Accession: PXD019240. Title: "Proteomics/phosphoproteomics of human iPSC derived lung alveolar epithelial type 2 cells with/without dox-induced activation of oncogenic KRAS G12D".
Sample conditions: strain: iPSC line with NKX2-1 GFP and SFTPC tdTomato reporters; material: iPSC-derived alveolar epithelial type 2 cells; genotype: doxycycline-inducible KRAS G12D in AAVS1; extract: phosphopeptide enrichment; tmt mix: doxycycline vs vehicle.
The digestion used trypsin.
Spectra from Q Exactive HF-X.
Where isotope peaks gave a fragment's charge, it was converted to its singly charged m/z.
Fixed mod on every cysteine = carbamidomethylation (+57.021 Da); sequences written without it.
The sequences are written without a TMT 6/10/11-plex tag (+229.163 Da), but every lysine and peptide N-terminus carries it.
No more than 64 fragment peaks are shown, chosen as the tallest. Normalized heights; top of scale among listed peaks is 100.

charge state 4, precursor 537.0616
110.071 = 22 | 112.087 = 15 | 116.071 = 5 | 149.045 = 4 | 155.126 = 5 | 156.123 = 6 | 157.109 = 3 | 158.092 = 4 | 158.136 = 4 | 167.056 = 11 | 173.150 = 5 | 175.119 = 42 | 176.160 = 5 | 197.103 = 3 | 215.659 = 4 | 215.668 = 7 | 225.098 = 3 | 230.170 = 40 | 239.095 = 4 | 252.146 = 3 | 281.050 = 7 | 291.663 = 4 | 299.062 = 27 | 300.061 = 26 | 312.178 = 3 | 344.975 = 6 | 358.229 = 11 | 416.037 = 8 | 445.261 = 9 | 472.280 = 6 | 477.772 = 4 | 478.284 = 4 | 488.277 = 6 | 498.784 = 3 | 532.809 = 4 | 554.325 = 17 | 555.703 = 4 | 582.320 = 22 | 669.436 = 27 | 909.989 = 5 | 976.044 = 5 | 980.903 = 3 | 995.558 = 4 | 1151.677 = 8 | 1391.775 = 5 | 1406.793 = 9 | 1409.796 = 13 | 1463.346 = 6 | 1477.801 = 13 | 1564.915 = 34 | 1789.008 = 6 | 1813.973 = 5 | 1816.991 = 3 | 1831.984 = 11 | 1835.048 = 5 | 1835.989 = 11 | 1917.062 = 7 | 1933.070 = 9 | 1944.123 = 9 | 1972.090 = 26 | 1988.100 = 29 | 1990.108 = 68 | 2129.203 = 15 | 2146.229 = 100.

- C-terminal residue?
  R, that is, arginine.

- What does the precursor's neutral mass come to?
  Neutral mass = 4 × (m/z − 1.00728) = 2144.217 Da.

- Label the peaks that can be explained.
  y1 +R at 175.119 | y2 +H at 312.178 | y3 +K at 669.436 | y6 +PND at 995.558 | b1 +Q at 358.229 | b2 +S at 445.261 | b3 +H at 582.320 | b3++ at 291.663 | y1-H2O at 157.109 | y1-NH3 at 158.092 | a3 at 554.325 | parent-NH3++++ at 532.809 | Imm-H at 110.071 | Imm-R-NH3 at 112.087 | intact tag at 230.170

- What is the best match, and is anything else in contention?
  QSHPKNPNDKHR
Assignment confidence: very high

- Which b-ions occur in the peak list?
  b1, b2 and b3.

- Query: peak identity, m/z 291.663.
  m/z 291.663 is assigned as b3++, that is, the first 3 residues (QSH), charge 2+.

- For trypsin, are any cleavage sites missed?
  After K5 and K10; 2 in total.